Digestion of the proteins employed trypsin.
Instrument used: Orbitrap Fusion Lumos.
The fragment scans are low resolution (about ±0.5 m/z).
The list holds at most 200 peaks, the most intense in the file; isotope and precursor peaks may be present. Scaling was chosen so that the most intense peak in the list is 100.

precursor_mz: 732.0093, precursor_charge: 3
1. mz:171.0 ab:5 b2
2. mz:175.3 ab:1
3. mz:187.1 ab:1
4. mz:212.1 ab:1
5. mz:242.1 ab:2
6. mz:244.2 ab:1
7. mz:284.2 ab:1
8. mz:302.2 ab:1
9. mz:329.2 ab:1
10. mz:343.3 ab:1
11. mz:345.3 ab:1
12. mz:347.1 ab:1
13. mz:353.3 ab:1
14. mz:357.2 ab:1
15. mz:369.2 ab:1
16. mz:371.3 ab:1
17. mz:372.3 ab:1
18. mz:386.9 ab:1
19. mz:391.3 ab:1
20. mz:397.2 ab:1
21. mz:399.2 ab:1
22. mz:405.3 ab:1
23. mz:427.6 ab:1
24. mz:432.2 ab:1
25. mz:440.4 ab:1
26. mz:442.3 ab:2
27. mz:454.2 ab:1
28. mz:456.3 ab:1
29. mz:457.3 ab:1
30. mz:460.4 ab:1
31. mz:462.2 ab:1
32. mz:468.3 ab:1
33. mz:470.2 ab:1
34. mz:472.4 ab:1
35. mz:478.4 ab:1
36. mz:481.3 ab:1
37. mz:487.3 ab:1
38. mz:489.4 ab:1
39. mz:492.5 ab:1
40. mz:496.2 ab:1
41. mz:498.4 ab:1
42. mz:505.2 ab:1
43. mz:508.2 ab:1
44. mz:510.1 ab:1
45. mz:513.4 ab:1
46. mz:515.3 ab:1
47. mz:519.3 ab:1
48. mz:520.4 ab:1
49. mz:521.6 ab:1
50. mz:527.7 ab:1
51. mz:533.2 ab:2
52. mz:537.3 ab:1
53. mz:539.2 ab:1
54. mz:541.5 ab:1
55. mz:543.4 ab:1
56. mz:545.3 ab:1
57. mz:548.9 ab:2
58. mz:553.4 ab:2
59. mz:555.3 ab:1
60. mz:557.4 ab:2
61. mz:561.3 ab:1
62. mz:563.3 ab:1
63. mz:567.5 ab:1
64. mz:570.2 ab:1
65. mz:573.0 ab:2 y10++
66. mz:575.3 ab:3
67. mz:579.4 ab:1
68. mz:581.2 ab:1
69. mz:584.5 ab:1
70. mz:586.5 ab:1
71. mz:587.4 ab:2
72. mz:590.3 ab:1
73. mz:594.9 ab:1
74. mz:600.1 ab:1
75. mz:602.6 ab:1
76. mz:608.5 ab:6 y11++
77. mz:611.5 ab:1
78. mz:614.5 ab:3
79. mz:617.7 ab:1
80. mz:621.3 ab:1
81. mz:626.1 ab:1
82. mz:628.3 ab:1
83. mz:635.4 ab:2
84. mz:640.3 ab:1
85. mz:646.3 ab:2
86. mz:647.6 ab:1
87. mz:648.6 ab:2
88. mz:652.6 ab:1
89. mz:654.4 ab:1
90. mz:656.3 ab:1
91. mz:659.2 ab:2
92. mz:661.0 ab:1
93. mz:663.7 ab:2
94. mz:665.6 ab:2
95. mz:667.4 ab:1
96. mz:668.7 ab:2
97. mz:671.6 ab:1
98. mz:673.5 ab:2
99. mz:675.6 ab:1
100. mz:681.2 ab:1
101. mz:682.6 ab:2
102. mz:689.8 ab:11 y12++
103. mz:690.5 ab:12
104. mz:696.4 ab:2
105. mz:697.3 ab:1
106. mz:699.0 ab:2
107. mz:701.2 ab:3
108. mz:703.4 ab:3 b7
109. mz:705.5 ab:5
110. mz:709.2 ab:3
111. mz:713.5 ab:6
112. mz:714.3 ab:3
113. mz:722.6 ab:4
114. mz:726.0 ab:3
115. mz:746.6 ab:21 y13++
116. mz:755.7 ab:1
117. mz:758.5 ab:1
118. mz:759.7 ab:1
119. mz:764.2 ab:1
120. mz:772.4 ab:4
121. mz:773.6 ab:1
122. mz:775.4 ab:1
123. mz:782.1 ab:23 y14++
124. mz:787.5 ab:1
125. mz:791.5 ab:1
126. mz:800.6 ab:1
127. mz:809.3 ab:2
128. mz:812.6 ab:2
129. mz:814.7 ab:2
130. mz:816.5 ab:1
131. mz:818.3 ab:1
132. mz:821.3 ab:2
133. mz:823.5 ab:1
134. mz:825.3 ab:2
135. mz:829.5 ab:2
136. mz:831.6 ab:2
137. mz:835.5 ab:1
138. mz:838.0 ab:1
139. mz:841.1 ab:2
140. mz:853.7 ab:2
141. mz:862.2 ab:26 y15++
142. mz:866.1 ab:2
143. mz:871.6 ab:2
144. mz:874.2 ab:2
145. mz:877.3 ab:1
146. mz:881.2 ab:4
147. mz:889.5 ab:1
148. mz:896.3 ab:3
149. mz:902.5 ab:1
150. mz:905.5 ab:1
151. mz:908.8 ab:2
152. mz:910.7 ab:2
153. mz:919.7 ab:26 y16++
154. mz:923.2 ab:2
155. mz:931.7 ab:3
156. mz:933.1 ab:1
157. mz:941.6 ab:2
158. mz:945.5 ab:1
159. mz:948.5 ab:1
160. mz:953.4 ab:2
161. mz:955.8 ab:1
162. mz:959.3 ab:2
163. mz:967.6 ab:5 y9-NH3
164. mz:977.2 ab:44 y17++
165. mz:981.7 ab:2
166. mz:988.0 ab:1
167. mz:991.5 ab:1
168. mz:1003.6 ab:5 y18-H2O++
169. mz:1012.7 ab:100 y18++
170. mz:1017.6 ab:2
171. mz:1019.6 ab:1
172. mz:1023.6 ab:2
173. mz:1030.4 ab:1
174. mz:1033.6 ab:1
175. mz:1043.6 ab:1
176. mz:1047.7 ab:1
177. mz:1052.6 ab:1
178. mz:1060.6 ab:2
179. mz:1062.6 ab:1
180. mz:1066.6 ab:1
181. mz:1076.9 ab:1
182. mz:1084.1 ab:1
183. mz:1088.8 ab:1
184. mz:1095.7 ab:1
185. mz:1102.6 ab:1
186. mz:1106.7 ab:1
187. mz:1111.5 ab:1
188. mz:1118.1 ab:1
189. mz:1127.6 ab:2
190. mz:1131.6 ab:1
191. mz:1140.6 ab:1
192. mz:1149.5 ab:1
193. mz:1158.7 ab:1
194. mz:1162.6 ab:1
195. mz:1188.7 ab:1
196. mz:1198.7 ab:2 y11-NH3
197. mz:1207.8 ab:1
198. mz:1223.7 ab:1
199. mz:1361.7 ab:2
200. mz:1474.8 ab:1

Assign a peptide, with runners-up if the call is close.
AVADDC(+57.02)ALYAC(+57.02)ASNRNPGIR
Est. probability: 99%